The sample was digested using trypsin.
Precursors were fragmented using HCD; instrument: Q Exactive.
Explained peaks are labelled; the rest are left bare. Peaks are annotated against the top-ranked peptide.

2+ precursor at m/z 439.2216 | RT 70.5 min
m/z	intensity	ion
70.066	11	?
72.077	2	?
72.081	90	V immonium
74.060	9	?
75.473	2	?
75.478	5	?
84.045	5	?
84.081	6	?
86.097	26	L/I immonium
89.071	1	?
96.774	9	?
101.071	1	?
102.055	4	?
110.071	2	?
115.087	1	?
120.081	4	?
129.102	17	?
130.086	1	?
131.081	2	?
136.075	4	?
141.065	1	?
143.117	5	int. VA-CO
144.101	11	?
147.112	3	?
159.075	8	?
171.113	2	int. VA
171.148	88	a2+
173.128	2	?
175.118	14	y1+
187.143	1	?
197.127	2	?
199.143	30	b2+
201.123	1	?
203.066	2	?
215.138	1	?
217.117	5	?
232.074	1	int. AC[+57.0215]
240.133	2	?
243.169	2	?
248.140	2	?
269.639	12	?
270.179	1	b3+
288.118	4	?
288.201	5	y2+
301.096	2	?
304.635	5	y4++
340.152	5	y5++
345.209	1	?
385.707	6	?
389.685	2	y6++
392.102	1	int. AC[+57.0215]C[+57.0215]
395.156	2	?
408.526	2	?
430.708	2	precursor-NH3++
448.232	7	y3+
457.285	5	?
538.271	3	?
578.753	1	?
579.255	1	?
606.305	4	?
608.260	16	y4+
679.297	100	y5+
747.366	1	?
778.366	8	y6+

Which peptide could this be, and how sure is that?
VVAC[+57.0215]C[+57.0215]LR
Posterior probability: 0.99

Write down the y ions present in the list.
y1, y2, y3, y4, y5 and y6.

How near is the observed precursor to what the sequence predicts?
Calculated m/z 439.2228 implies an error of -2.7 ppm.

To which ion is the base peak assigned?
The signal at m/z 679.297 corresponds to y5+, namely the last 5 residues (ACCLR), charge 1+.